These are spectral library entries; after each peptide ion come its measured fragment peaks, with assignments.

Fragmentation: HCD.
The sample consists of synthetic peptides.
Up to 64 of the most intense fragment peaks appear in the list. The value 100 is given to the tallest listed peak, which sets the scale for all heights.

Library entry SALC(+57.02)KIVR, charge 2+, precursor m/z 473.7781
129.102 4
130.086 1
131.081 22 a2
131.118 2
133.043 5 Imm-C(cam)
147.113 2
157.133 2
159.076 29 b2
175.119 18 y1
227.139 6
244.165 4 a3
246.127 2 int(LC(+57.02)-CO)
254.150 1 b3-H2O
272.160 13 b3
274.121 7 int(LC(+57.02))
274.187 12 y2
289.132 7 int(C(+57.02)K)
289.187 5
319.107 1
329.689 1 y5-NH3++
338.202 34 y5++
341.180 2
345.162 1
349.240 2
373.152 1
377.229 1
386.231 3 y6-NH3++
387.271 23 y3
388.269 4
394.744 100 y6++
402.217 3 int(LC(+57.02)K)
404.197 3 a4
428.274 4
430.262 32 y7++
432.193 7 b4
441.789 2
447.256 3
455.756 2
458.771 2
458.895 1
464.268 2
464.771 19 precursor-H2O++
465.763 4
515.366 43 y4
560.284 2 b5
584.386 2
658.370 3 y5-NH3
667.356 2
673.371 8 b6
675.396 88 y5
688.392 2
763.408 2
771.452 1 y6-NH3
772.438 8 b7
788.480 45 y6
859.508 1
Estimated probability: 0.99

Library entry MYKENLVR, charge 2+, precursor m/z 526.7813
110.071 6
112.087 4 Imm-R-NH3
120.081 24
126.091 38
129.102 100
130.086 14
136.076 32 Imm-Y
147.113 20
175.119 30 y1
189.123 20
197.128 20
212.139 4
215.139 49
216.097 5
222.095 28
225.123 4
228.134 4 int(NL)
230.150 4 int(KE-CO)
240.134 6 int(KE-H2O)
243.134 8
248.161 12
257.161 4 y2-NH3
258.145 4 int(KE)
267.116 72 a2
274.186 7 y2
286.140 5
292.165 9 int(YK)
304.150 15
357.175 5 int(ENL)
371.216 13 y6-NH3++
372.195 6
379.729 26 y6++
387.271 7 y3
405.210 9
429.281 6
457.276 4
461.261 15 y7++
501.314 41 y4
517.270 9
533.304 7
534.244 5
612.348 9 y5-H2O
613.341 6
630.357 97 y5
644.333 5
645.321 4
657.337 4
662.347 14
663.338 5
675.345 6
681.322 12
741.426 9 y6-NH3
758.454 91 y6
776.389 5
777.396 6
786.379 5
791.404 4
792.405 7
809.415 41
859.432 4
904.481 5 y7-NH3
905.447 5
921.516 33 y7
923.465 5
Estimated probability: 0.99

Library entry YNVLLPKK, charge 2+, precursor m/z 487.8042
120.080 7
129.102 67 y1-H2O
130.086 12 y1-NH3
136.076 84 Imm-Y
147.113 31 y1
169.133 5
175.120 12
181.096 5
226.155 27 int(PK)
230.635 11
233.091 14
250.119 10 a2
253.118 6
260.197 4
261.087 16 b2-NH3
275.207 6 y2
278.113 100 b2
288.133 4
332.158 5
338.672 12
350.171 7
354.249 5 y3-H2O
356.235 5
372.260 73 y3
377.181 31 b3
378.177 4
406.274 5 y7++
406.768 4
422.753 5
443.237 4
445.246 11
446.244 4
451.758 5
455.245 51
456.262 54
458.266 5
459.259 7
459.755 7
465.253 4
469.254 4
470.772 4
473.246 5
478.271 26
479.295 35 precursor-NH3++
479.776 32
485.344 46 y4
490.273 11
535.286 6
598.428 77 y5
603.347 5 b5
663.390 4
689.401 5
690.405 5
697.497 78 y6
732.440 5
742.426 4
779.436 5
794.512 6 y7-NH3
800.404 4
811.540 29 y7
822.508 14
829.444 5
845.401 7
902.510 6
Estimated probability: 0.99

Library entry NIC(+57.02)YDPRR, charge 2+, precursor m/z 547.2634
112.087 2 Imm-R-NH3
129.102 4
133.043 6 Imm-C(cam)
147.112 2
175.119 20 y1
200.139 26 a2
214.640 11
228.134 12 b2
254.161 2 int(PR)
272.170 4
286.685 2
297.153 2
324.100 2 int(C(+57.02)Y)
331.218 2 y2
342.200 2
350.712 5
371.137 2 b3-NH3
388.164 16 b3
410.262 3 y3-H2O
411.241 6
425.186 3 y6-NH3++
426.209 3
428.272 100 y3
433.701 12 y6++
439.128 35 int(C(+57.02)YD)
460.228 2
468.745 2
486.721 2
490.242 5 y7++
495.235 7
501.758 5
514.753 2
515.764 2
516.262 3
516.757 7
518.763 3
519.283 4
524.764 3
525.760 3
526.267 4 y4-NH3
529.251 2
529.753 5
530.243 6
537.777 21
538.272 22
538.751 50 precursor-NH3++
543.302 5 y4
550.835 2
550.945 2
551.229 2 b4
552.212 2 int(IC(+57.02)YD)
562.199 7
563.195 2
649.232 2 b5-NH3
666.255 28 b5
689.335 4 y5-NH3
706.368 5 y5
807.352 3
849.367 14 y6-NH3
851.416 4
866.393 14 y6
919.407 9 b7
937.399 5
972.439 2
Estimated probability: 0.99

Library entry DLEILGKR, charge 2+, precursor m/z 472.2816
129.102 5
141.102 3
156.102 2
158.092 1 y1-NH3
175.119 18 y1
183.113 5
184.098 2
186.124 5 int(GK)
197.128 3
199.180 1
201.123 100 a2
215.139 8 int(LE-CO)
229.118 33 b2
237.163 3 y4++
243.134 6 int(LE)
286.188 2 y2-NH3
293.705 2 y5++
299.207 1 int(LGK)
303.214 2 y2
330.166 1 a3
340.150 1 b3-H2O
343.209 6 y3-NH3
349.221 7 y6-H2O++
358.161 18 b3
358.224 1 y6++
360.235 26 y3
414.768 1 y7++
456.293 6 y4-NH3
569.377 2 y5-NH3
586.403 38 y5
680.409 1
697.435 6 y6-H2O
698.428 4
715.446 40 y6
Estimated probability: 0.99

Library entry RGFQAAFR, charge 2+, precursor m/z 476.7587
110.071 10
112.087 24 Imm-R-NH3
115.087 16
116.071 11
120.081 73 Imm-F
126.091 10
127.086 10
129.102 95
130.087 20
136.076 26
140.082 5
147.113 21
155.082 11
157.109 15 y1-H2O
158.092 29 y1-NH3
159.092 7
169.109 9
175.119 100 y1
189.123 6
190.097 15
191.117 7
197.103 12 b2-NH3
245.131 11 b4++
305.160 30 y2-NH3
322.188 6 y2
361.198 6 b3
375.208 5
376.198 5 y3-NH3
381.214 7
393.225 7 y3
430.211 5
444.231 7
447.234 10 y4-NH3
461.261 6 a4
464.261 14 y4
467.747 5
468.245 97 precursor-NH3++
472.228 9 b4-NH3
489.256 20 b4
515.268 10
532.299 17 a5
543.267 14 b5-NH3
560.293 36 b5
573.278 9
574.301 7
575.294 6 y5-NH3
586.310 15
592.321 12 y5
593.314 5
603.337 37 a6
604.331 11
614.304 22 b6-NH3
631.329 41 b6
722.402 6
733.377 16
739.388 15 y6
750.405 40 a7
759.357 15
761.370 7 b7-NH3
778.399 17 b7
779.392 11
796.410 51 y7
806.392 6
893.468 12
Estimated probability: 0.99